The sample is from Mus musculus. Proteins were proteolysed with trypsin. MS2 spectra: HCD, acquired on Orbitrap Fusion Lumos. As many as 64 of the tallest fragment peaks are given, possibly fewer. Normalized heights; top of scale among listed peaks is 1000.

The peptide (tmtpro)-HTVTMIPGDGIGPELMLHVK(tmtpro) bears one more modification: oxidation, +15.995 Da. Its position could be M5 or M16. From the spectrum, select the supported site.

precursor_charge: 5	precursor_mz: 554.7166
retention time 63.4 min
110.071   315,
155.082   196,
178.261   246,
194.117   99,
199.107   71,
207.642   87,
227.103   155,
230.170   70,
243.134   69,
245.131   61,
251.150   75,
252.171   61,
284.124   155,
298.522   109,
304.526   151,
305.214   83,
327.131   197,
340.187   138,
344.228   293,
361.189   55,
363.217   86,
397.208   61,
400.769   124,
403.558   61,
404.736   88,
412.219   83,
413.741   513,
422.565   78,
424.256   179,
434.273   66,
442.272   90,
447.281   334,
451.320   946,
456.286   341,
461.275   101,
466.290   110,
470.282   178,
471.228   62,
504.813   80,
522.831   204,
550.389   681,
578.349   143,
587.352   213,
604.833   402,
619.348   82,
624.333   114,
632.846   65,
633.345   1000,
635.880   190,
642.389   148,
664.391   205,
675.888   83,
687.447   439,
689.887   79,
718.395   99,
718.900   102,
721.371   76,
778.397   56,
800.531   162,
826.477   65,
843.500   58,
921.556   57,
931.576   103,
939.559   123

M5 carries the modification: (tmtpro)-HTVTM(ox)IPGDGIGPELMLHVK(tmtpro). Looking at y6^2 at 522.831, y7^2 at 587.352 and y9^2 at 664.391, the match is with M5, not with M16.

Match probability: 0.90
Fragment ions: immonium H at 110.07, internal-PG at 155.08, internal-PE-CO at 199.11, internal-PE at 227.10, internal-EL at 243.13, internal-LM at 245.13, internal-LH at 251.15, internal-GPE at 284.12, tag ion at 305.21, internal-PGDG at 327.13, internal-PEL at 340.19, y3^2 at 344.23, b4-H2O^2 at 363.22, internal-IGPE at 397.21, y4^2 at 400.77, y8^3 at 424.26, b1 at 442.27, y1 at 451.32, y5^2 at 466.29, internal-PELM at 471.23, y6^2 at 522.83, y2 at 550.39, y7-H2O^2 at 578.35, y7^2 at 587.35, y8^2 at 635.88, b3 at 642.39, y9^2 at 664.39, y3 at 687.45, internal-PELMLH at 721.37, y4 at 800.53, b5-CH4SO at 826.48, y5 at 931.58, b6-CH4SO at 939.56